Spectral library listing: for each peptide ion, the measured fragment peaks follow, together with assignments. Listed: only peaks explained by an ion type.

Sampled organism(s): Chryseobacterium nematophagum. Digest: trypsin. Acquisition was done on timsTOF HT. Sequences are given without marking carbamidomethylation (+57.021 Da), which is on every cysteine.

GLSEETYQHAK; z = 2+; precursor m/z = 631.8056
x=1092.497 ab=100 ion=y9 / x=1262.601 ab=90 ion=precursor / x=876.423 ab=84 ion=y7 / x=747.382 ab=79 ion=y6 / x=646.333 ab=50 ion=y5 / x=1005.463 ab=44 ion=y8
x=546.755 ab=42 ion=y9^2 / x=987.463 ab=31 ion=y8-H2O / x=858.411 ab=26 ion=y7-H2O / x=1074.484 ab=24 ion=y9-H2O / x=355.209 ab=19 ion=y3 / x=466.239 ab=11 ion=y4-NH3
x=483.269 ab=9 ion=y4 / x=623.296 ab=9 ion=precursor-NH3^2 / x=1045.466 ab=9 ion=b9 / x=346.127 ab=8 ion=internal SEE / x=503.239 ab=8 ion=y8^2 / x=369.173 ab=6 ion=b4-H2O
x=617.282 ab=6 ion=b6 / x=729.373 ab=6 ion=y6-H2O / x=516.228 ab=5 ion=b5 / x=730.366 ab=5 ion=y6-NH3 / x=1116.497 ab=5 ion=b10 / x=465.262 ab=4 ion=y4-H2O
x=240.134 ab=4 ion=b3-H2O / x=387.186 ab=4 ion=b4 / x=594.290 ab=4 ion=y10-H2O^2 / x=629.310 ab=3 ion=y5-NH3
Assignment confidence: almost certain

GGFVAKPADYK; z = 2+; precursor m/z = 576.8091
x=593.294 ab=100 ion=y5 / x=792.427 ab=75 ion=y7 / x=1152.601 ab=35 ion=precursor / x=721.386 ab=34 ion=y6 / x=891.497 ab=30 ion=y8 / x=310.178 ab=20 ion=y2
x=843.434 ab=17 ion=b9 / x=262.118 ab=15 ion=b3 / x=361.187 ab=12 ion=b4 / x=284.123 ab=11 ion=internal PAD / x=447.186 ab=11 ion=internal PADY / x=774.418 ab=11 ion=y7-H2O
x=425.205 ab=11 ion=y3 / x=496.239 ab=9 ion=y4 / x=333.191 ab=9 ion=a4 / x=432.227 ab=8 ion=b5 / x=1038.555 ab=7 ion=y9 / x=404.232 ab=6 ion=a5
x=703.381 ab=5 ion=y6-H2O / x=412.222 ab=3 ion=internal KPAD / x=704.367 ab=3 ion=y6-NH3 / x=567.799 ab=3 ion=precursor-H2O^2 / x=728.409 ab=2 ion=b8 / x=560.317 ab=1 ion=b6
Assignment confidence: almost certain